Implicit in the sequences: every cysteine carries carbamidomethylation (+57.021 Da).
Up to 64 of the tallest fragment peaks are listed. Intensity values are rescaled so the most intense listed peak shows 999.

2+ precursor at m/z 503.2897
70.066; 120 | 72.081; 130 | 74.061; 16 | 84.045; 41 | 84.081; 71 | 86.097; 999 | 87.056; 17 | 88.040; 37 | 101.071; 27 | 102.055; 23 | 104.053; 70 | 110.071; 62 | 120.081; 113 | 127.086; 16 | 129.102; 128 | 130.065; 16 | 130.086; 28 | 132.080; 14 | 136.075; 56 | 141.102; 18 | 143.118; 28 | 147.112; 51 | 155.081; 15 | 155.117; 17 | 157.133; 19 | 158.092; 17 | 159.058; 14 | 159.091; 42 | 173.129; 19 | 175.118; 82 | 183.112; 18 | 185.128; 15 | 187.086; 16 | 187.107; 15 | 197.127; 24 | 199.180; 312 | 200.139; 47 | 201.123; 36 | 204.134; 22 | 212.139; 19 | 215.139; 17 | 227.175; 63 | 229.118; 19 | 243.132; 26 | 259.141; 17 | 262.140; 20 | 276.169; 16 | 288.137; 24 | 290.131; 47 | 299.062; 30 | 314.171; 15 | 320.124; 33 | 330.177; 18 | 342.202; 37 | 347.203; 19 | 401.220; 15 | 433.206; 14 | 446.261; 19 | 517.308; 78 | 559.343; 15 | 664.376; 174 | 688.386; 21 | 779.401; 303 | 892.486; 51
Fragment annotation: y1 +R = 175.118; y2 +T = 276.169; y3 +A = 347.203; y5 +GL = 517.308; y6 +F = 664.376; y7 +D = 779.401; y8 +I = 892.486; b2 +II = 227.175; b3 +D = 342.202; y1-17 = 158.092; y2-17 = 259.141; y3-17 = 330.177; a2 = 199.180; internal LA-28 = 157.133; internal LA = 185.128; internal ID-28 = 201.123; internal ID = 229.118; internal DFG = 320.124; internal IDFG = 433.206; imm(T) = 74.061; imm(L/I) = 86.097; imm(D) = 88.040; imm(F) = 120.081
Best match: IIDFGLATR
Confidence: 0.99
Modifications: none; Molecular formula: C46H76N12O13; Precursor error: -0.6 ppm; Matched intensity: 63%; Cleavages seen: 7 of 8; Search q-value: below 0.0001; Order not fixed by the main ion series: G5-L6

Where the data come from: The sample was sourced from Phaeodactylum tricornutum. Sample conditions: material: cells. Enzyme used for proteolysis: trypsin. Instrument = Q Exactive Plus.